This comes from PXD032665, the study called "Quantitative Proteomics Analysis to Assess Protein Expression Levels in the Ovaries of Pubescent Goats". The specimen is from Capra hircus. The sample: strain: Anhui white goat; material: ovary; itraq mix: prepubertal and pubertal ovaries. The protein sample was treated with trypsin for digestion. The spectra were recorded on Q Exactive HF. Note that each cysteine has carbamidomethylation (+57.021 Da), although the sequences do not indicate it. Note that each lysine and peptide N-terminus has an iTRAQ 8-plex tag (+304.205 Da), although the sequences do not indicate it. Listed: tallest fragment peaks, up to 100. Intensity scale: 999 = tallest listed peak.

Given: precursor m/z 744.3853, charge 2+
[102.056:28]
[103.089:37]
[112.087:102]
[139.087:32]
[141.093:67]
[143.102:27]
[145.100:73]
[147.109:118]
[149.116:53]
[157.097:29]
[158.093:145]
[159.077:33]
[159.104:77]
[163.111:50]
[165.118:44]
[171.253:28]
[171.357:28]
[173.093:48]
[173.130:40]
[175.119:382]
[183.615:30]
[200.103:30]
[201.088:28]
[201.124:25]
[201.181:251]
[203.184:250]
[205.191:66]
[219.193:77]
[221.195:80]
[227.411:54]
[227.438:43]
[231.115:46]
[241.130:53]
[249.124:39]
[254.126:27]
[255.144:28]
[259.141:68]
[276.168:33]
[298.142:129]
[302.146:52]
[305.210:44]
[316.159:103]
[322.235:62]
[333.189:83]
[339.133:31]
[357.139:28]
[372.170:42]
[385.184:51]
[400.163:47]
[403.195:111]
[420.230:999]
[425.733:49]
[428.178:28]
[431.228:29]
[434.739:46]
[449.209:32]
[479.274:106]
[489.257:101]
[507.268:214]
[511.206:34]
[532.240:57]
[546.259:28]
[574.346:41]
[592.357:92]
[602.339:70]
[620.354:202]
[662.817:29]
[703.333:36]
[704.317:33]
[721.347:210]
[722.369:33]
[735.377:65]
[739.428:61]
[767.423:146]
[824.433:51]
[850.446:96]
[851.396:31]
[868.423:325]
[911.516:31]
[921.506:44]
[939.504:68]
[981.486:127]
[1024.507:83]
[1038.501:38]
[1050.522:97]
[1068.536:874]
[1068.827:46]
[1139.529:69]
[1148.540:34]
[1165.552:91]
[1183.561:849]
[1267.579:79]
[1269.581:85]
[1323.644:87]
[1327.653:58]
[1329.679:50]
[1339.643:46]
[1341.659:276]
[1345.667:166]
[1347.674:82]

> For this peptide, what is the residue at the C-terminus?
R, arginine.

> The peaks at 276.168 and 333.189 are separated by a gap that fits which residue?
The peaks are 57.021 apart, matching glycine (G) with residue mass 57.021.

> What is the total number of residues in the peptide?
It contains 11 residues.

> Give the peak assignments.
102.056 (imm(E)), 112.087 (imm(R-NH3)), 158.093 (y1-NH3), 175.119 (y1), 259.141 (y2-NH3), 276.168 (y2), 302.146 (y6-NH3^2+), 305.210 (intact tag), 316.159 (y3-NH3), 333.189 (y3), 403.195 (y4-NH3), 479.274 (a2), 489.257 (b2-H2O), 507.268 (b2), 532.240 (y5-NH3), 592.357 (a3), 602.339 (b3-H2O), 620.354 (b3), 703.333 (y7-H2O), 704.317 (y7-NH3), 721.347 (y7), 735.377 (parent-H2O^2+), 739.428 (a4), 767.423 (b4), 850.446 (b5-H2O), 851.396 (y8-NH3), 868.423 (y8), 911.516 (a6), 921.506 (b6-H2O), 939.504 (b6), 981.486 (y9), 1050.522 (b7-H2O), 1068.536 (b7)

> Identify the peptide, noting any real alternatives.
DSLFTAESGTR - very strong, 99%

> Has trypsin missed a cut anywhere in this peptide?
The peptide contains none.

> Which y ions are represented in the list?
y1, y2, y3, y7, y8 and y9.